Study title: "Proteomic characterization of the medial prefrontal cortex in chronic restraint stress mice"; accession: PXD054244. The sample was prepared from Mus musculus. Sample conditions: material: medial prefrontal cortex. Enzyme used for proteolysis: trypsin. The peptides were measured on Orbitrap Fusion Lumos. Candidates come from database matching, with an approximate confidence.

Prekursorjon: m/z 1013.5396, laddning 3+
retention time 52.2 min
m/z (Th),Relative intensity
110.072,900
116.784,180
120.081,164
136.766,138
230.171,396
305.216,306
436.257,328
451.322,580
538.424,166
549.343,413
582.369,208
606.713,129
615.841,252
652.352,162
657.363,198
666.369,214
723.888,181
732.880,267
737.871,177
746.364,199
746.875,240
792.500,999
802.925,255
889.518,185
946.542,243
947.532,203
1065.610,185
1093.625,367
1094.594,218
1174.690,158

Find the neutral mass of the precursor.
3037.597 Da, which is the difference m/z − 1.00728 multiplied by 3.

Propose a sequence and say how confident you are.
1) (+304.21)-MLPVSGGFHTC(+57.02)LMEPAVDPLMK(+304.21) (99%)

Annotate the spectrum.
451.322,y1+
582.369,y2+
792.500,y4+
1174.690,y8+
436.257,b1+
549.343,b2+
889.518,b6+
946.542,b7+
1093.625,b8+
615.841,b9++
666.369,b10++
802.925,b12++
657.363,b10-H2O++
1065.610,a8+
110.072,immonium H
120.081,immonium F
305.216,tag ion

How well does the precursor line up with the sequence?
The expected m/z is 1013.5326, making the error +6.9 ppm.